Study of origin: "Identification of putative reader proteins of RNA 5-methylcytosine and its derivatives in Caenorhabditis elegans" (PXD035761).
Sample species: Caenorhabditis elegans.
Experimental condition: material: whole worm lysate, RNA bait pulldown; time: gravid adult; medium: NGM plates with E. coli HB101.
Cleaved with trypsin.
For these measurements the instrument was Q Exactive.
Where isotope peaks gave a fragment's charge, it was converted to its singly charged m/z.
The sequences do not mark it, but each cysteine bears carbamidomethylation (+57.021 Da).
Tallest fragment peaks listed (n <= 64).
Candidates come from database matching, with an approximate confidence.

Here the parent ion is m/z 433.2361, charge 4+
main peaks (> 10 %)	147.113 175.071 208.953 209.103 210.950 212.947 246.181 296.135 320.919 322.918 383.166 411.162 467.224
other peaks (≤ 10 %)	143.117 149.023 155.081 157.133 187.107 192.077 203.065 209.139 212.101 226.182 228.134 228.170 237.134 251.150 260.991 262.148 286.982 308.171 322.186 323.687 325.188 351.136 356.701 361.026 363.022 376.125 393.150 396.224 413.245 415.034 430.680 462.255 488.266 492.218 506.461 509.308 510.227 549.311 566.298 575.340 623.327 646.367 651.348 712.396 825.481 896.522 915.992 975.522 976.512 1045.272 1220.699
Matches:
  DSAHVPGGLALHITDVK, probability 0.99
Chemical formula: C76H124N22O24
Monoisotopic mass: 1728.9159 Da
Error: -0.3 ppm
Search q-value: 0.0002
Neutral mass: 1728.915 Da
What each peak is: 147.113 y1 | 175.071 a2 | 203.065 b2 | 212.101 int. PGG | 228.134 int. GGL | 228.170 y2-H2O | 246.181 y2 | 296.135 int. SAH | 308.171 int. AHV | 322.186 int. ALH | 325.188 int. PGGL | 356.701 y6++ | 383.166 a4 | 393.150 b4-H2O | 396.224 int. PGGLA | 411.162 b4 | 413.245 y7++ | 462.255 y4 | 467.224 int. HITD | 492.218 b5-H2O | 509.308 int. PGGLAL | 510.227 b5 | 575.340 y5 | 712.396 y6 | 825.481 y7 | 896.522 y8 | 1220.699 y12